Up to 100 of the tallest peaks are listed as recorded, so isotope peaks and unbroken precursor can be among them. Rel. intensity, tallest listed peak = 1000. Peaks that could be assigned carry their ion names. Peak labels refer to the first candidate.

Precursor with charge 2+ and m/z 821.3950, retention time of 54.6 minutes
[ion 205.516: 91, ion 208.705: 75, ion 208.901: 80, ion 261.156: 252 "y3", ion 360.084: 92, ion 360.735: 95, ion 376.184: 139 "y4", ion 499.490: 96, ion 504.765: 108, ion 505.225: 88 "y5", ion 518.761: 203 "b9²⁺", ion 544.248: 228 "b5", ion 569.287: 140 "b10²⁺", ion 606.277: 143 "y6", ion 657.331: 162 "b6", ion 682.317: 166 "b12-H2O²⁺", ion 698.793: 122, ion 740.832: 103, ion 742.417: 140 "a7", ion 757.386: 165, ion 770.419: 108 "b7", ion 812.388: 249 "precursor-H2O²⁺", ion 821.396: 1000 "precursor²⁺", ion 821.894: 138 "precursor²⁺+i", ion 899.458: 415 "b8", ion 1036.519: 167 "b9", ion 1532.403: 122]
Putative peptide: RTGNDLIEHTEDGGK [firm, 99%]
Mods: none
Intensity explained: 76%
Cleavages seen: 8 of 14
Protein match: UPF0033 domain-containing protein (CT0847, Q8KE43)
Location: 56-70
Species: Chlorobaculum tepidum

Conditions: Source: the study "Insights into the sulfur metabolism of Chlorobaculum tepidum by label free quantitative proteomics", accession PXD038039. Organism: Chlorobaculum tepidum TLS. The proteins underwent trypsin digestion. These are HCD spectra.